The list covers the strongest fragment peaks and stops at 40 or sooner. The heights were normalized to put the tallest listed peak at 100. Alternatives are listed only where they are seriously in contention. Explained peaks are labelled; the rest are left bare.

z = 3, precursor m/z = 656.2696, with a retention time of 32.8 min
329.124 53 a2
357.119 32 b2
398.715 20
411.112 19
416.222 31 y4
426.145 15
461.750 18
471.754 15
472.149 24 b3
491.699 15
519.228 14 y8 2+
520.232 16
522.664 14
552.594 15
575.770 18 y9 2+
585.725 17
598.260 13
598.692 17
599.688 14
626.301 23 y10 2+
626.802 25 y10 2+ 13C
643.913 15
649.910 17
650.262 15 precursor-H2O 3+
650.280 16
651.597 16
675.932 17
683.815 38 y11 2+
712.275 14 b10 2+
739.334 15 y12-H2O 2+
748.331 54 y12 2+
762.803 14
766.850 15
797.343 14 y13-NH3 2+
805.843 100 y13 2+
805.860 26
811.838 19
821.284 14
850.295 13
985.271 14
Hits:
#1 Y[Phospho]LDEDTIY[Phospho]HLQPSGR - 99%
Formula: C80H121N21O33P2 | Theoretical neutral mass: 1965.7911 Da | Precursor mass error: -2.1 ppm | Bonds covered: 8 of 14 | From protein: S-adenosylmethionine synthase isoform type-2 (MAT2A, P31153) | Residues: 235-249 | Protein's organism: Homo sapiens | Measured neutral mass: 1965.787 Da | Order not shown by the fragments: Y1-L2, Y8-L10, P12-R15

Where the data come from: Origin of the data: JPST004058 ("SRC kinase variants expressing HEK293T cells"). Organism: Homo sapiens. Sample conditions: strain: HEK293T; material: cell lysate; extract: TiO2 phosphopeptide enrichment. Peptides were generated by digestion with trypsin.